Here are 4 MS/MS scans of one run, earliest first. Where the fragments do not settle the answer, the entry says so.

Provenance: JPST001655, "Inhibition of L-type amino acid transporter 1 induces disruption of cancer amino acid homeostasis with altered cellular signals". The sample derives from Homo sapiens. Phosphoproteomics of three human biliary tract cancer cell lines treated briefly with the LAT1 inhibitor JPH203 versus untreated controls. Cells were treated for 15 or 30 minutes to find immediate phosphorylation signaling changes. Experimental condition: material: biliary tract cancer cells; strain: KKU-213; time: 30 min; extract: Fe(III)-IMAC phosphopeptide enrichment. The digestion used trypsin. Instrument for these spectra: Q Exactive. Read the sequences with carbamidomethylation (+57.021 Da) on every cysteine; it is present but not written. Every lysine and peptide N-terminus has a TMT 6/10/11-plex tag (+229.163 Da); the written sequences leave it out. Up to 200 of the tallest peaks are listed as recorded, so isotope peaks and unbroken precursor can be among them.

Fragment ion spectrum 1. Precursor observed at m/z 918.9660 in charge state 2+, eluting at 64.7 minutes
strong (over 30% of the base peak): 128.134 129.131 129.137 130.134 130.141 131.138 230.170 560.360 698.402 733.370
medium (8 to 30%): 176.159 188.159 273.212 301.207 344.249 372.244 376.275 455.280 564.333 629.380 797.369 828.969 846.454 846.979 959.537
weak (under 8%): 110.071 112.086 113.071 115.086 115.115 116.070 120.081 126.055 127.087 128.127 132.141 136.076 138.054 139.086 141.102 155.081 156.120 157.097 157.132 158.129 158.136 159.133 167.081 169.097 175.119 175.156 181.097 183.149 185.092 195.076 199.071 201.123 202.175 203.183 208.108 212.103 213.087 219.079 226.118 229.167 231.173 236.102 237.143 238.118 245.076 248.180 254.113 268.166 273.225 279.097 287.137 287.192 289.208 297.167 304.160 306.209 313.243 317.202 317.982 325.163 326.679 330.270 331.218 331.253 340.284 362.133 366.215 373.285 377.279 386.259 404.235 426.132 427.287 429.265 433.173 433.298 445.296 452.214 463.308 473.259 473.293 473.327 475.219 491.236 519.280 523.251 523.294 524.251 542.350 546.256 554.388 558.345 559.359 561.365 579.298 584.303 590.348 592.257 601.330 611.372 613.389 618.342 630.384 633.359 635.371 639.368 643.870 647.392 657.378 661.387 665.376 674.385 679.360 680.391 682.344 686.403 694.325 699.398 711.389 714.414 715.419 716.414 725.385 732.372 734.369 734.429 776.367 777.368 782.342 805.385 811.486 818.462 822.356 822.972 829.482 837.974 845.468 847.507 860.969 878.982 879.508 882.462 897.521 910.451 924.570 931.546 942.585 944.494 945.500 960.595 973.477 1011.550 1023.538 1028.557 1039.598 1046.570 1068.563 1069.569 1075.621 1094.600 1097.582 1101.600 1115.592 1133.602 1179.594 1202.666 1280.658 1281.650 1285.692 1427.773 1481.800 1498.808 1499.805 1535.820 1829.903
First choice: AAM[Oxidation]YDIIS[Phospho]SPSK
Certainty: fairly confident
Not ruled out: AAM[Oxidation]YDIISS[Phospho]PSK, doubtful
The peaks do not settle the modification site.
PTMs: oxidation on M3 and phosphorylation on S8; Bond coverage: 11 of 11; Neutral mass: 1835.917 Da
Matched peaks (first sequence): {"376.275": "y1 +K", "463.308": "y2 +S", "560.360": "y3 +P", "647.392": "y4 +S", "301.207": "b1 +A", "372.244": "b2 +A", "519.280": "b3 +M[Oxidation]", "682.344": "b4 +Y", "797.369": "b5 +D", "910.451": "b6 +I", "1023.538": "b7 +I", "445.296": "y2-H2O", "542.350": "y3-H2O", "629.380": "y4-H2O", "716.414": "y5-H3PO4", "942.585": "y7-H3PO4", "455.280": "b3-CH4SO", "618.342": "b4-CH4SO", "733.370": "b5-CH4SO", "846.454": "b6-CH4SO", "959.537": "b7-CH4SO", "1179.594": "b9-H3PO4", "273.212": "a1", "344.249": "a2", "882.462": "a6", "426.132": "int(M[Oxidation]YD)", "136.076": "Imm-Y", "230.170": "tag ion", "128.127": "reporter ion", "128.134": "reporter ion", "129.131": "reporter ion", "129.137": "reporter ion", "130.134": "reporter ion", "130.141": "reporter ion", "131.138": "reporter ion", "132.141": "reporter ion iso1", "231.173": "tag ion iso1", "377.279": "y1 iso1", "561.365": "y3 iso1", "630.384": "y4-H2O iso1", "734.369": "b5-CH4SO iso1"}

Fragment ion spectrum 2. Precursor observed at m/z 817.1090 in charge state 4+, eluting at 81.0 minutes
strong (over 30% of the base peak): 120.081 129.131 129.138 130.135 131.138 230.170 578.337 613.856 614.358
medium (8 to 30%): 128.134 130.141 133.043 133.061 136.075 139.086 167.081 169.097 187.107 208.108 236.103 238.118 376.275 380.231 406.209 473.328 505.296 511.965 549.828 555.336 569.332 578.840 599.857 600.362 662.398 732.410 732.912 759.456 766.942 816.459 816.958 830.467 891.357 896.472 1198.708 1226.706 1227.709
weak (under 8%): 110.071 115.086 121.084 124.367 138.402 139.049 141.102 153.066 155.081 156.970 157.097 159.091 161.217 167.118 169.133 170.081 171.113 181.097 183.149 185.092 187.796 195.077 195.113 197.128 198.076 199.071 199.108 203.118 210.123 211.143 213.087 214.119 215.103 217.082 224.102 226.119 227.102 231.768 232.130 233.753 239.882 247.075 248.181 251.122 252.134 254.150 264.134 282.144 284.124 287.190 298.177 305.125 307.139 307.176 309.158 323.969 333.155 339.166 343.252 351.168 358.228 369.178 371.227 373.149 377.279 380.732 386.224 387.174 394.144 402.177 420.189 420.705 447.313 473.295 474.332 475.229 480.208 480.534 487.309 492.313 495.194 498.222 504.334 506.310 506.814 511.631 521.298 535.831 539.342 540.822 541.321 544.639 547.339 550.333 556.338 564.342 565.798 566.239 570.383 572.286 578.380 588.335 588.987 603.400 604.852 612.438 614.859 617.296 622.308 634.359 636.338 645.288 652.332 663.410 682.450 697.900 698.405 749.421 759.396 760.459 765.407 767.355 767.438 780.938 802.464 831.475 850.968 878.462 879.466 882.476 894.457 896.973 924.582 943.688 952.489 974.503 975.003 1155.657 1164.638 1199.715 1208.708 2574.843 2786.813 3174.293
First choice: RLLSPAGSSGAPAS[Phospho]PACSS[Phospho]PPSSEFMDVN
Certainty: tentative
Not ruled out: RLLSPAGSSGAPAS[Phospho]PACSSPPS[Phospho]SEFMDVN, doubtful; RLLSPAGSSGAPAS[Phospho]PACSSPPSS[Phospho]EFMDVN, doubtful; RLLSPAGSSGAPAS[Phospho]PACS[Phospho]SPPSSEFMDVN, doubtful
The peaks do not settle the modification site.
Neutral mass: 3264.407 Da
Matched peaks (first sequence): {"133.061": "y1 +N", "232.130": "y2 +V", "612.438": "b3 +RLL", "924.582": "b7", "506.310": "b8(2+) +S", "549.828": "b9(2+) +S", "1155.657": "b10 +G", "578.337": "b10(2+)", "1226.706": "b11 +A", "613.856": "b11(2+)", "697.900": "b13(2+) +PA", "214.119": "y2-H2O", "215.103": "y2-NH3", "682.450": "b4-NH3", "540.822": "b9-H2O(2+)", "569.332": "b10-H2O(2+)", "604.852": "b11-H2O(2+)", "732.410": "b14-H3PO4(2+)", "780.938": "b15-H3PO4(2+)", "896.472": "b17-H3PO4(2+)", "1198.708": "a11", "226.119": "int(PAG)", "264.134": "int(PPS-H2O)", "282.144": "int(PPS)", "298.177": "int(LSP)", "369.178": "int(PPSS)", "394.144": "int(FMD)", "495.194": "int(SEFM)", "498.222": "int(PPSSE)", "645.288": "int(PPSSEF)", "120.081": "Imm-F", "133.043": "Imm-C(cam)", "230.170": "tag ion", "128.134": "reporter ion", "129.131": "reporter ion", "129.138": "reporter ion", "130.135": "reporter ion", "130.141": "reporter ion", "131.138": "reporter ion", "121.084": "Imm-F iso1", "506.814": "b8(2+) iso1", "541.321": "b9-H2O(2+) iso1", "550.333": "b9(2+) iso1", "578.840": "b10(2+) iso1", "614.358": "b11(2+) iso1", "614.859": "b11(2+) iso2", "698.405": "b13(2+) iso1", "732.912": "b14-H3PO4(2+) iso1", "896.973": "b17-H3PO4(2+) iso1", "1199.715": "a11 iso1", "1227.709": "b11 iso1"}

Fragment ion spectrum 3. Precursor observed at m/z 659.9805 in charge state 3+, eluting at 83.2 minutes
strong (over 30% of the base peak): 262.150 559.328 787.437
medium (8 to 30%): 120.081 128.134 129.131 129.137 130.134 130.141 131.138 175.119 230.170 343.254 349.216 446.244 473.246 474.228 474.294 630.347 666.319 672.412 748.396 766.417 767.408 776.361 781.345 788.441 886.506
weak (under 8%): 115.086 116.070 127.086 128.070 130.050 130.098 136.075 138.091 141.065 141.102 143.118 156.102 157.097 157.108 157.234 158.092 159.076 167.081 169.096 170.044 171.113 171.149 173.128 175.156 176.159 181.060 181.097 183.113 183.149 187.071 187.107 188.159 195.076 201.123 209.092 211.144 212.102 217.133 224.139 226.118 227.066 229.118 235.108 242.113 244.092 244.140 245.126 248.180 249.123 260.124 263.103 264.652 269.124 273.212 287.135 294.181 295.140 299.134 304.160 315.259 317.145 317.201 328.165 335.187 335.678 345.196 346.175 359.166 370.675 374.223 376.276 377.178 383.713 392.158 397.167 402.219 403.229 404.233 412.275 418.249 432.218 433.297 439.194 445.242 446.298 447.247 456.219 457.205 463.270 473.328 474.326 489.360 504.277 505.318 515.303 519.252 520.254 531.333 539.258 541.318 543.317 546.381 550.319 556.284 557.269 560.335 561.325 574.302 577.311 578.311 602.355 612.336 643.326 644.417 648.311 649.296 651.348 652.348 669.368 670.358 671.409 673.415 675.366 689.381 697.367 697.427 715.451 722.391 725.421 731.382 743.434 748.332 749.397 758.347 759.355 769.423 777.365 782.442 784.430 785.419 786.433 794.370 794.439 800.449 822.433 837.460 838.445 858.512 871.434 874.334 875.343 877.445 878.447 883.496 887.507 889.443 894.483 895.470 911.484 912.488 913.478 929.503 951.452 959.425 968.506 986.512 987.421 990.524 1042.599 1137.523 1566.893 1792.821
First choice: IMS[Phospho]SIGEGIDFSQER
Certainty: tentative
Not ruled out: IMSS[Phospho]IGEGIDFSQER, tentative
The peaks do not settle the modification site.
Neutral mass: 1976.920 Da
Matched peaks (first sequence): {"175.119": "y1 +R", "304.160": "y2 +E", "432.218": "y3 +Q", "519.252": "y4 +S", "666.319": "y5 +F", "781.345": "y6 +D", "951.452": "y8 +GI", "1137.523": "y10 +GE", "343.254": "b1 +I", "474.294": "b2 +M", "157.108": "y1-H2O", "158.092": "y1-NH3", "287.135": "y2-NH3", "648.311": "y5-H2O", "649.296": "y5-NH3", "543.317": "b3-H3PO4", "630.347": "b4-H3PO4", "743.434": "b5-H3PO4", "800.449": "b6-H3PO4", "929.503": "b7-H3PO4", "986.512": "b8-H3PO4", "315.259": "a1", "446.298": "a2", "120.081": "Imm-F", "230.170": "tag ion", "128.134": "reporter ion", "129.131": "reporter ion", "129.137": "reporter ion", "130.134": "reporter ion", "130.141": "reporter ion", "131.138": "reporter ion", "520.254": "y4 iso1"}

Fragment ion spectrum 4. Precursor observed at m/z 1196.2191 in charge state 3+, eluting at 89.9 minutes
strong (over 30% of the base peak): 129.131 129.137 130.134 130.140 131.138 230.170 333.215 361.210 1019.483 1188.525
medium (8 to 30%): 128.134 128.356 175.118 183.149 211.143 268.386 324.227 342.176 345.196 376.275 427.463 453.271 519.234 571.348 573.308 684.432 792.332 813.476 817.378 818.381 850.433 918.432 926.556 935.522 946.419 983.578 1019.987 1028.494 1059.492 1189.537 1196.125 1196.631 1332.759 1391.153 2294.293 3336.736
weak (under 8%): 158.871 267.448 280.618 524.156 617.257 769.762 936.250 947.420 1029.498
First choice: MPLLELGGETT[Phospho]PPLSTERS[Phospho]PEAVGSECPSR
Certainty: tentative
Not ruled out: MPLLELGGET[Phospho]TPPLSTERS[Phospho]PEAVGSECPSR, doubtful; MPLLELGGETT[Phospho]PPLS[Phospho]TERSPEAVGSECPSR, doubtful; MPLLELGGET[Phospho]T[Phospho]PPLSTERSPEAVGSECPSR, doubtful
The peaks do not settle the modification site.
Neutral mass: 3585.635 Da
Matched peaks (first sequence): {"175.118": "y1 +R", "519.234": "y4 +CPS", "792.332": "y7 +GSE", "1188.525": "y11", "361.210": "b1 +M", "571.348": "b3 +PL", "684.432": "b4 +L", "813.476": "b5 +E", "926.556": "b6 +L", "983.578": "b7 +G", "342.176": "y3-NH3", "1019.483": "y19-H3PO4(2+)", "333.215": "a1", "183.149": "int(PL-CO)", "211.143": "int(PL)", "324.227": "int(PLL)", "453.271": "int(PLLE)", "230.170": "tag ion", "128.134": "reporter ion", "129.131": "reporter ion", "129.137": "reporter ion", "130.134": "reporter ion", "130.140": "reporter ion", "131.138": "reporter ion", "1019.987": "y19-H3PO4(2+) iso1", "1189.537": "y11 iso1"}